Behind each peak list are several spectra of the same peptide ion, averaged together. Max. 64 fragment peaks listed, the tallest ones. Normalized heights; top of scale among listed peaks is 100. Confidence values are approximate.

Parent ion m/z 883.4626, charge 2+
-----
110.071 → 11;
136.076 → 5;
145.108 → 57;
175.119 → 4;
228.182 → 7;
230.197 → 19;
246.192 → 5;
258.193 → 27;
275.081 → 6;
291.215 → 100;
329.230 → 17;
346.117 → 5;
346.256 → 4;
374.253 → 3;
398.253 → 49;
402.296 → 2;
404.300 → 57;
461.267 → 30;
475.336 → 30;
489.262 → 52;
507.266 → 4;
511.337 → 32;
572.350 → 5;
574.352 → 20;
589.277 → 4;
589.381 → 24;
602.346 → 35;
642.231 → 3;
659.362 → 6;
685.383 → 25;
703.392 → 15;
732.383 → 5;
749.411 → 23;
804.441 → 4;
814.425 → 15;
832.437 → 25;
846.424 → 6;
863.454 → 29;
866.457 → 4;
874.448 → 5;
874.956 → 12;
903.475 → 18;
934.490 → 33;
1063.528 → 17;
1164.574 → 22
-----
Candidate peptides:
  (+144.10)-IAC(+57.02)LTEANC(+57.02)NALK(+144.10) - near certain
Theoretical neutral mass: 1764.9106 Da; Order taken from the database: none
Peak labels:
| m/z | ion |
|---|---|
| 291.22 | y1 |
| 404.30 | y2 |
| 145.11 | cleaved tag |
| 489.26 | b3 |
| 602.35 | b4 |
| 934.49 | y7 |
| 475.34 | y3 |
| 461.27 | a3 |
| 863.45 | y6 |
| 258.19 | b1 |
| 832.44 | b6 |
| 685.38 | b5-H2O |
| 589.38 | y4 |
| 749.41 | y5 |
| 1164.57 | y9 |
| 574.35 | a4 |
| 230.20 | a1 |
| 903.48 | b7 |
| 1063.53 | y8 |
| 329.23 | b2 |
| 814.43 | b6-H2O |
| 703.39 | b5 |
| 874.96 | precursor-NH3^2 |
| 275.08 | int NC(+57.02) |
| 846.42 | y6-NH3 |
| 346.12 | int ANC(+57.02) |
| 572.35 | y4-NH3 |
| 732.38 | y5-NH3 |
| 804.44 | a6 |

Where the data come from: The sample material stems from Plasmodium falciparum. Frag. method: HCD.